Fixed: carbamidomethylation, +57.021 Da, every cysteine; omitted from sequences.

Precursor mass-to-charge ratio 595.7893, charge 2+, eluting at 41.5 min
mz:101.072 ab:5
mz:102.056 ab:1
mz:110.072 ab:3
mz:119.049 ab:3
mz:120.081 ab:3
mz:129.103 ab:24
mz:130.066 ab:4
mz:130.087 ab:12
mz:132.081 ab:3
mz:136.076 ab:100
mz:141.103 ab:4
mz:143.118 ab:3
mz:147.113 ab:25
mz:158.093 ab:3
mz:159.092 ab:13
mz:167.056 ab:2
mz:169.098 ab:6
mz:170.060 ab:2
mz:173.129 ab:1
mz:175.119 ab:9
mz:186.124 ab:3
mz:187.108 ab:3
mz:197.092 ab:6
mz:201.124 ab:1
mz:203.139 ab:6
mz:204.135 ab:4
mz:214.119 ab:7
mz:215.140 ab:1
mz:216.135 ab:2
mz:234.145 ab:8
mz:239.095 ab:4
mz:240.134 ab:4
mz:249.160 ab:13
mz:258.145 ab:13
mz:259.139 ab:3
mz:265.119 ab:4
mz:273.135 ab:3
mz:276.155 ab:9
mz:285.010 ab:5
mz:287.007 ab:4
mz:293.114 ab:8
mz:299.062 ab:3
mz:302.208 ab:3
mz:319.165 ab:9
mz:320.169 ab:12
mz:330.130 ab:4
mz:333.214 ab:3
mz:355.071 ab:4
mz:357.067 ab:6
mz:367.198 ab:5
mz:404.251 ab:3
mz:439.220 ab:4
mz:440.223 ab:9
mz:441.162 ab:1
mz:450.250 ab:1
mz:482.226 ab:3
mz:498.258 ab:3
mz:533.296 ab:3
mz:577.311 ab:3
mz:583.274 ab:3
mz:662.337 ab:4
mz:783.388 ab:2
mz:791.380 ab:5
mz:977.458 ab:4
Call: VNWEEEAVSK
Confidence: near certain, 99%
Calculated mass: 1189.5615 Da
Mass error: +2.1 ppm
Explained intensity: 32%
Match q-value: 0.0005
Source protein: Apolipoprotein B (APOB, A0A3Q2HRX3)
Position in protein: 4044-4053
Observed mass: 1189.564 Da
Ions assigned:
* 147.113 = y(1)
* 234.145 = y(2)
* 333.214 = y(3)
* 404.251 = y(4)
* 533.296 = y(5)
* 662.337 = y(6)
* 791.380 = y(7)
* 977.458 = y(8)
* 214.119 = b(2)
* 129.103 = y(1)-18
* 130.087 = y(1)-17
* 216.135 = y(2)-18
* 258.145 = y(5)-18^2+
* 197.092 = b(2)-17
* 186.124 = a(2)
* 330.130 = int. EEA
* 102.056 = imm(E)
* 159.092 = imm(W)

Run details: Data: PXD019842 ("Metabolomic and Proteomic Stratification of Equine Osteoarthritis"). The biological source of the sample is Equus caballus. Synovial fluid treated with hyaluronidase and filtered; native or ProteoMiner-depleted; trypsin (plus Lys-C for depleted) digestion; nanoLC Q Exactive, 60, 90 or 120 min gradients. The sample: material: synovial fluid; extract: ProteoMiner depleted. Proteins were digested with trypsin. Instrument | Q Exactive.